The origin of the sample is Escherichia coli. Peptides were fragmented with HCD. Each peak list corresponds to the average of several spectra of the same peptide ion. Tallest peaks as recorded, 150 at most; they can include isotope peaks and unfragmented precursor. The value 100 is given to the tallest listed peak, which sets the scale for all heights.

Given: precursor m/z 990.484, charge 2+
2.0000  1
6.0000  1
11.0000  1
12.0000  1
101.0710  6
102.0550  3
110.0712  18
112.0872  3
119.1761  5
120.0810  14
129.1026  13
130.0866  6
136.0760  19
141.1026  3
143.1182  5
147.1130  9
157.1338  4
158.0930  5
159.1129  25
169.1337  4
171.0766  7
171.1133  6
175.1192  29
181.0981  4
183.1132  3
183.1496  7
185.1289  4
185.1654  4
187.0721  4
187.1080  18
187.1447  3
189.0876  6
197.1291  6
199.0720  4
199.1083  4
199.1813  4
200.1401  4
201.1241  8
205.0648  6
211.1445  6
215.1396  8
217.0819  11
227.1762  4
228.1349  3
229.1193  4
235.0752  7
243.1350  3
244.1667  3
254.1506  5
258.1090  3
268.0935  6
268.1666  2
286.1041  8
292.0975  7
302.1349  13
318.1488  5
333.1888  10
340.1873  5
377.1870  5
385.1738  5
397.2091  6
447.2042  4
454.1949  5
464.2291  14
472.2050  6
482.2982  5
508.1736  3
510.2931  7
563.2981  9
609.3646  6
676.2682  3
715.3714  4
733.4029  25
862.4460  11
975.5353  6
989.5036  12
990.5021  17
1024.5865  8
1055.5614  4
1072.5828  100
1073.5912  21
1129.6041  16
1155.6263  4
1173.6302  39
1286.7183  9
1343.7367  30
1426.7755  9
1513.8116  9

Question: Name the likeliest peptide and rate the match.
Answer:
1) CVDTSMGLTPLEGLVMGTR (prob. 0.99)

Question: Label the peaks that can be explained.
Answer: y1 at 175.1192, y3 at 333.1888, y4 at 464.2291, y5 at 563.2981, y7 at 733.4029, y8 at 862.4460, y9 at 975.5353, y10 at 1072.5828, y11 at 1173.6302, y12 at 1286.7183, y13 at 1343.7367, y1-NH3 at 158.0930, y4-NH3 at 447.2042, y10-NH3 at 1055.5614, y11-H2O at 1155.6263, int. GL-CO at 143.1182, int. TS-H2O at 171.0766, int. GL at 171.1133, int. TP-H2O at 181.0981, int. PL-CO at 183.1496, int. EG at 187.0721, int. LT-CO at 187.1447, int. TS at 189.0876, int. LT-H2O at 197.1291, int. DT-H2O at 199.0720, int. TP at 199.1083, int. PL at 211.1445, int. LT at 215.1396, int. DT at 217.0819, int. LE at 243.1350, int. PLE at 340.1873, int. PLEG at 397.2091, int. PLEGL at 510.2931, int. PLEGLV at 609.3646, Imm-E at 102.0550, Imm-R-NH3 at 112.0872, y10 M+1 at 1073.5912